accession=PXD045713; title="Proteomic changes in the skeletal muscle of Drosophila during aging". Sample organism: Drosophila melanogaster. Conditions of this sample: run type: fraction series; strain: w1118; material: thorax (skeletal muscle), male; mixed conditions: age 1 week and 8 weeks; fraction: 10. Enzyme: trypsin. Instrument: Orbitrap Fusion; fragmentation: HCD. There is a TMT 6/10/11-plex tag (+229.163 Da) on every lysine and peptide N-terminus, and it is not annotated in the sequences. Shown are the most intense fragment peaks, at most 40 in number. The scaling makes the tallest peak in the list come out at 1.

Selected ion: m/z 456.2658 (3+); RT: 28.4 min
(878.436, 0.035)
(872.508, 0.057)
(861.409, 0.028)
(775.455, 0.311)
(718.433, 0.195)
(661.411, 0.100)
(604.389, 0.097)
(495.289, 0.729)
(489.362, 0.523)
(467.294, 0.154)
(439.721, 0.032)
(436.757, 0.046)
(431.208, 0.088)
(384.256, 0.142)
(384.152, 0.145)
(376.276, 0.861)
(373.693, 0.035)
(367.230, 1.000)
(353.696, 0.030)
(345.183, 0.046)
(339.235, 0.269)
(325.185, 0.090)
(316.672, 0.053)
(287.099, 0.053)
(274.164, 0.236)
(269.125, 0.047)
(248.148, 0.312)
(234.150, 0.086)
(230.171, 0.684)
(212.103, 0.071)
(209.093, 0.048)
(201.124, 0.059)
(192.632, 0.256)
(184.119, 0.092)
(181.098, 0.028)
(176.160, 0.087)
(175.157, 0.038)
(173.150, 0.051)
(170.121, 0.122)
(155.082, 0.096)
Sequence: HQPGGGDIK (almost certain)
Molecular formula: C54[13C]8H101N15[15N]2O17; Theoretical neutral mass: 1365.7770 Da; Mass error: -1.1 ppm; Matched intensity: 84%; Backbone bonds with an ion: 8 of 8; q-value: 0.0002; Protein match: Microtubule-associated protein (tau, Q9VB15); Protein positions: 637-645; Observed mass: 1365.776 Da
Fragment annotation: internal PG 155.082, b1²⁺ 184.119, internal PGG 212.103, intact tag 230.171, b2²⁺ 248.148, internal PGGG 269.125, internal GGGD 287.099, b4-NH3²⁺ 316.672, b4²⁺ 325.185, a1 339.235, b5-NH3²⁺ 345.183, b5²⁺ 353.696, b1 367.230, b6-NH3²⁺ 373.693, y1 376.276, internal PGGGD 384.152, b7-NH3²⁺ 431.208, y7²⁺ 436.757, b7²⁺ 439.721, a2 467.294, y2 489.362, b2 495.289, y3 604.389, y4 661.411, y5 718.433, y6 775.455, b7-NH3 861.409, y7 872.508, b7 878.436